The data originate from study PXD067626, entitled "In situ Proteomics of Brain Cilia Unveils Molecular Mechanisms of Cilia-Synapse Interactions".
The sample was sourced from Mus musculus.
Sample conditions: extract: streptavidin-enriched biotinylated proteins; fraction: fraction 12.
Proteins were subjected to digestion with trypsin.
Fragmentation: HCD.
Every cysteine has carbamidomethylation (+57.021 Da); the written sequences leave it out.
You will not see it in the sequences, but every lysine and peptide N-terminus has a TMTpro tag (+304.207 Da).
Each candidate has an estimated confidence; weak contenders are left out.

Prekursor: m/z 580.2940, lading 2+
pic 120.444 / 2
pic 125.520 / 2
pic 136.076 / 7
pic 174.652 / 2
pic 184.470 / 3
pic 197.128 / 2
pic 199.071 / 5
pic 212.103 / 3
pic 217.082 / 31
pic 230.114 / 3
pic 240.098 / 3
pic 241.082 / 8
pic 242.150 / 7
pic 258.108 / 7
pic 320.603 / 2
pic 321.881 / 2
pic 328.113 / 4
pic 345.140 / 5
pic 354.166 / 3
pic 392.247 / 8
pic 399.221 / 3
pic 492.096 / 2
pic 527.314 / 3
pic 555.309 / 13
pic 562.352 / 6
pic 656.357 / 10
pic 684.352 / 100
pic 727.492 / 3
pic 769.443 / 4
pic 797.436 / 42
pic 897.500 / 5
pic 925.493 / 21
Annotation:
392.247  b1
555.309  b2
684.352  b3
797.436  b4
925.493  b5
217.082  y2-H2O
345.140  y3-H2O
527.314  a2
656.357  a3
769.443  a4
897.500  a5
230.114  QE-CO internal
240.098  QE-H2O internal
242.150  LQ internal
258.108  QE internal
136.076  immonium Y
Candidates, best first:
1) SYELQES | fairly confident, 95%
Modified residues: only the fixed ones | Chemical formula: C44[13C]7H79N9[15N]2O19 | Precursor error: +0.5 ppm | Explained intensity: 84% | Measured neutral mass: 1158.573 Da | Specificity: one end was not made by the enzyme